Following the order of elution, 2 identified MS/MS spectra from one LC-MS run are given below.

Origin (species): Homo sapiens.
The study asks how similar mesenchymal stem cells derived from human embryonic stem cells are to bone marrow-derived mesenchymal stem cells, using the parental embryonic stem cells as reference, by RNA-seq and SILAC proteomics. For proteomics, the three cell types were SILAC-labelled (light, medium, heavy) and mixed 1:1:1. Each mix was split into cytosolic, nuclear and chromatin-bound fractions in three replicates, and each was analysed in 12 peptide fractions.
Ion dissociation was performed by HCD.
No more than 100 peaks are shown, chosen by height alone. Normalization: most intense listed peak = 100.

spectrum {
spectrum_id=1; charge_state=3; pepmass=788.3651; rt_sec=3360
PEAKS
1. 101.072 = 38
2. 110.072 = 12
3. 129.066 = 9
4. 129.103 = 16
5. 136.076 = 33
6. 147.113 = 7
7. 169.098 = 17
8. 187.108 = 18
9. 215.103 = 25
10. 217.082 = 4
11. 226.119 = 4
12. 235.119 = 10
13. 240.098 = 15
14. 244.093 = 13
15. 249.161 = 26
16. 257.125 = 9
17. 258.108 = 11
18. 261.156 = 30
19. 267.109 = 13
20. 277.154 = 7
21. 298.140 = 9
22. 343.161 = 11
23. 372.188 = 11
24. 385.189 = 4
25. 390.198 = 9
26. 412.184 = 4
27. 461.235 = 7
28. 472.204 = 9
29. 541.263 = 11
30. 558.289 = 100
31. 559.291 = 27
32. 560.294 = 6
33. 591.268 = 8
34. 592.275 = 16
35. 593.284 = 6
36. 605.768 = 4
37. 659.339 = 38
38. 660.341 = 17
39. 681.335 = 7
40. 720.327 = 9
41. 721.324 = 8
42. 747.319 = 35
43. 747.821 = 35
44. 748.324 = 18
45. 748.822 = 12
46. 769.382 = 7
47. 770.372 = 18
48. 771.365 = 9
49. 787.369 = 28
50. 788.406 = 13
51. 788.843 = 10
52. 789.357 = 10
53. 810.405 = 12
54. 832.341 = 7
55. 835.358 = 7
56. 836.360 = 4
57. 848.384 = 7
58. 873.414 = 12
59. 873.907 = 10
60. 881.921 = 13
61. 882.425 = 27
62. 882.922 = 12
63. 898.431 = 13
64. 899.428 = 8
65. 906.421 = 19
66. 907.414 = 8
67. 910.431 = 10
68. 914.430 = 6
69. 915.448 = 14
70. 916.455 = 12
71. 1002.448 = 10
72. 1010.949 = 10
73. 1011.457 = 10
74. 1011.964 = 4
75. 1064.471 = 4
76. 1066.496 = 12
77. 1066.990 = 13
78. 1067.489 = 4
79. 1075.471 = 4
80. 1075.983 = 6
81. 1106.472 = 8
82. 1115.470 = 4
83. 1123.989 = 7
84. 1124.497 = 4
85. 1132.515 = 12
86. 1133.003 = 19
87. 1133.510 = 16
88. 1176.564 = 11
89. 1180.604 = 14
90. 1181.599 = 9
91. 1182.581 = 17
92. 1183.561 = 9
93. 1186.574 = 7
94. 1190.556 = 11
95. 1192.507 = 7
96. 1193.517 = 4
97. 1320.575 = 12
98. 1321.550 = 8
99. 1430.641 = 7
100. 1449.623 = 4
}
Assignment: VDQEEPHVEEQQQQTPAENK (confident)
Monoisotopic mass: 2362.0673 Da; Matched intensity: 52%; Protein match: Heat shock 70 kDa protein 4 (HSPA4, P34932); Organism: Homo sapiens; Order not fixed by the main ion series: P6-H7, V8-E10
Fragment assignments: 147.113 (y1) | 261.156 (y2) | 390.198 (y3) | 461.235 (y4) | 558.289 (y5) | 659.339 (y6) | 915.448 (y8) | 881.921 (y15++) | 1132.515 (y19++) | 215.103 (b2) | 343.161 (b3) | 472.204 (b4) | 835.358 (b7) | 1192.507 (b10) | 1320.575 (b11) | 129.103 (y1-H2O) | 372.188 (y3-H2O) | 541.263 (y5-NH3) | 769.382 (y7-H2O) | 770.372 (y7-NH3) | 898.431 (y8-NH3) | 873.414 (y15-NH3++) | 1002.448 (y17-NH3++) | 1123.989 (y19-NH3++) | 187.108 (a2) | 169.098 (int(PA)) | 235.119 (int(PH)) | 240.098 (int(QE-H2O)) | 244.093 (int(DQ)) | 257.125 (int(QQ)) | 258.108 (int(QE)) | 298.140 (int(PAE)) | 412.184 (int(PAEN)) | 592.275 (int(PHVEE)) | 720.327 (int(PHVEEQ)) | 101.072 (Q immonium) | 110.072 (H immonium) | 559.291 (y5 isotope) | 560.294 (y5 2nd isotope) | 593.284 (int(PHVEE) isotope) | 660.341 (y6 isotope) | 836.360 (b7 isotope) | 899.428 (y8-NH3 isotope) | 916.455 (y8 isotope) | 1124.497 (y19-NH3++ isotope) | 1193.517 (b10 isotope)

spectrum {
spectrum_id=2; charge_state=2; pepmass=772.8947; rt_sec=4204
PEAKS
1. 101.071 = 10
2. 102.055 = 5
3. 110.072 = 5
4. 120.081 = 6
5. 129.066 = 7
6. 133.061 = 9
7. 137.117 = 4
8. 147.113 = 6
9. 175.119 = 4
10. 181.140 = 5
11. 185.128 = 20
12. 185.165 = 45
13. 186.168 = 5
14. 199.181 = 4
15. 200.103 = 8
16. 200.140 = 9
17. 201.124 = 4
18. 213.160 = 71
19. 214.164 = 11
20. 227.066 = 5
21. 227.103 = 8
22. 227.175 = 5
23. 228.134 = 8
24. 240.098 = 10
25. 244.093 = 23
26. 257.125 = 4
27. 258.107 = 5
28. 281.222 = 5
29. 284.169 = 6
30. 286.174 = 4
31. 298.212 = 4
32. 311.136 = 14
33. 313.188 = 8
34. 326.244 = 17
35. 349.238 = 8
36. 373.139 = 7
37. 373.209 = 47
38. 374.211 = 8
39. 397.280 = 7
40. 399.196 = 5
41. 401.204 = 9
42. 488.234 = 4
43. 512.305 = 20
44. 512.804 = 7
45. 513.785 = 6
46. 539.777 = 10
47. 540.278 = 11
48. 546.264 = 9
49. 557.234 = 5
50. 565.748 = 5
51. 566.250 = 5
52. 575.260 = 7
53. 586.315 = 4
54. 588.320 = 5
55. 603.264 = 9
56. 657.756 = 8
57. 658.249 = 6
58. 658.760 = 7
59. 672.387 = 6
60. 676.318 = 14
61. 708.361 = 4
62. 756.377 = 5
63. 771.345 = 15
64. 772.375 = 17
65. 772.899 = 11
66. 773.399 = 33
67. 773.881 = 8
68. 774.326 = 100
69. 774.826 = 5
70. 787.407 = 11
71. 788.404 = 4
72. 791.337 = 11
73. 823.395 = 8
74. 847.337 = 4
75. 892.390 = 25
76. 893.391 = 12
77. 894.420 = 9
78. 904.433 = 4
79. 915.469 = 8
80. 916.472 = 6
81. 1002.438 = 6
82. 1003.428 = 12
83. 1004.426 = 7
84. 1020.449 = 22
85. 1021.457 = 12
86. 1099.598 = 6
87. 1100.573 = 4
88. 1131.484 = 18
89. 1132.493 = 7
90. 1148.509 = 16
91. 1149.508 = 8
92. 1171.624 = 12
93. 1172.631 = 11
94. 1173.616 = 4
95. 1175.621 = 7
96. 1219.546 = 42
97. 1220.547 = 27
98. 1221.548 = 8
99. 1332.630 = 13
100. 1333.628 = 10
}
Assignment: VLIAQQTDTSDPEK (confident)
Monoisotopic mass: 1543.7730 Da; Matched intensity: 51%; Protein match: Ran GTPase-activating protein 1 (RANGAP1, P46060); Organism: Homo sapiens; Order not fixed by the main ion series: V1-L2, T9-S10, P12-E13
Fragment assignments: 147.113 (y1) | 373.209 (y3) | 488.234 (y4) | 676.318 (y6) | 791.337 (y7) | 892.390 (y8) | 1020.449 (y9) | 1148.509 (y10) | 1219.546 (y11) | 1332.630 (y12) | 213.160 (b2) | 326.244 (b3) | 397.280 (b4) | 1002.438 (y9-H2O) | 1003.428 (y9-NH3) | 1131.484 (y10-NH3) | 565.748 (y10-H2O++) | 185.165 (a2) | 772.899 (p++) | 185.128 (int(IA)) | 199.181 (int(LI-CO)) | 200.103 (int(AQ)) | 227.103 (int(PE)) | 227.175 (int(LI)) | 257.125 (int(QQ)) | 298.212 (int(LIA)) | 313.188 (int(IAQ)) | 101.071 (Q immonium) | 102.055 (E immonium) | 186.168 (a2 isotope) | 214.164 (b2 isotope) | 374.211 (y3 isotope) | 566.250 (y10-H2O++ isotope) | 893.391 (y8 isotope) | 1004.426 (y9-NH3 isotope) | 1021.457 (y9 isotope) | 1132.493 (y10-NH3 isotope) | 1149.508 (y10 isotope) | 1220.547 (y11 isotope) | 1221.548 (y11 2nd isotope) | 1333.628 (y12 isotope)